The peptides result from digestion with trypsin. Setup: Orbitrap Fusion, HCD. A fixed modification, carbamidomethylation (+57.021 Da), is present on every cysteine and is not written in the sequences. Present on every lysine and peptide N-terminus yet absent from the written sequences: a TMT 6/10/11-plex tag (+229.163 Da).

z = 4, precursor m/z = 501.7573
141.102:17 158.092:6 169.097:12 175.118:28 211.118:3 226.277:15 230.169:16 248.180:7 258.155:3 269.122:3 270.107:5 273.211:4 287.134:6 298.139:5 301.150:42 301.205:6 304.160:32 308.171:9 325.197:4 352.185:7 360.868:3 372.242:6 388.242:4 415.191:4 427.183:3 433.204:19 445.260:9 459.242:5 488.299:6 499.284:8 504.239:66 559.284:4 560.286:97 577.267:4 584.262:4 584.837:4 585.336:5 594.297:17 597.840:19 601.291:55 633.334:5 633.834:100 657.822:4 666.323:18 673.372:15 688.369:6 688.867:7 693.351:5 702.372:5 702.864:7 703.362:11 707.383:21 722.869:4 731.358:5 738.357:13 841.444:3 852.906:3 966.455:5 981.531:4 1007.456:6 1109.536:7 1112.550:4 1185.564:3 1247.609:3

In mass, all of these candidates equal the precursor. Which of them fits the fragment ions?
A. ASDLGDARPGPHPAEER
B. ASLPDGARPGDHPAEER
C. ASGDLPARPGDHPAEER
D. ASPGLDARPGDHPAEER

C, namely ASGDLPARPGDHPAEER. Matched b and y ions per candidate: 13 for A, 13 for B, 18 for C and 13 for D.

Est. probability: 0.99
Marked peaks:
ion	m/z
b11²⁺	633.834
b4	560.286
y4	504.239
y5	601.291
y5²⁺	301.150
y2	304.160
y1	175.118
y3	433.204
y12²⁺	666.323
internal PA-CO	141.102
internal PARPGD	594.297
whole tag	230.169
b5	673.372
y6	738.357
internal PA	169.097
b3	445.260
b8²⁺	499.284
y1-NH3	158.092
y2-NH3	287.134
y9	1007.456
b1	301.205
internal PGD	270.107
b12²⁺	702.372
internal PAE	298.139
b12-H2O²⁺	693.351
b2	388.242
a1	273.211
y5-NH3	584.262
y13²⁺	722.869
internal PAR	325.197
y3-H2O	415.191
internal PAEE	427.183